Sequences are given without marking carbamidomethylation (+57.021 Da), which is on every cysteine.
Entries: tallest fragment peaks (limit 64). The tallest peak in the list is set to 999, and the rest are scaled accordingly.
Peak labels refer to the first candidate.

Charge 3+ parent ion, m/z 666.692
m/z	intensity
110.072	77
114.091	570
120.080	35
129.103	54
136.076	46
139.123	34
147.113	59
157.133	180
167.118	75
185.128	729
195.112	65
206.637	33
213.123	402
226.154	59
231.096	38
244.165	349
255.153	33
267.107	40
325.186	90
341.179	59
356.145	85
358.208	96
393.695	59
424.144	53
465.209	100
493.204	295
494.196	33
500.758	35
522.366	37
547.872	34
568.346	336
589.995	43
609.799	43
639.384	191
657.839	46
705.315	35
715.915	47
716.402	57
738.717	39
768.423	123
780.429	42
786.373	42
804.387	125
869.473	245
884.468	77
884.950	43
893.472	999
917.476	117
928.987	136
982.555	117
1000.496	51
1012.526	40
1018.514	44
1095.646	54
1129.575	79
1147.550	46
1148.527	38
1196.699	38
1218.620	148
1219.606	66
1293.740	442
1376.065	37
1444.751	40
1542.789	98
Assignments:
m/z 110.072: imm. H
m/z 114.091: a1
m/z 129.103: y1-H2O
m/z 147.113: y1
m/z 185.128: a2
m/z 195.112: b2-H2O
m/z 213.123: b2
m/z 226.154: y2-H2O
m/z 231.096: int. TE
m/z 244.165: y2
m/z 267.107: int. EH
m/z 325.186: int. PLN
m/z 341.179: y3-NH3
m/z 356.145: int. PEE
m/z 358.208: y3
m/z 465.209: int. EHPT
m/z 493.204: int. PEEH
m/z 568.346: y5
m/z 639.384: y6
m/z 705.315: b6
m/z 768.423: y7
m/z 780.429: y14^2
m/z 869.473: y8
m/z 884.468: y16-H2O^2
m/z 884.950: y16-NH3^2
m/z 893.472: y16^2
m/z 917.476: b17-H2O^2
m/z 928.987: y17^2
m/z 982.555: y9
m/z 1095.646: y10
m/z 1129.575: b10
m/z 1196.699: y11
m/z 1293.740: y12
First choice: [+42.0106]-VAPEEHPTLLTEAPLNPK 99%
Calculated mass: 1997.0470 Da; Measured neutral mass: 1997.054 Da; Order not fixed by the main ion series: P3-E4, E5-H6, P14-L15

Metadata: Species of origin: Homo sapiens. The enzyme used for digestion was trypsin. Precursors were fragmented using HCD.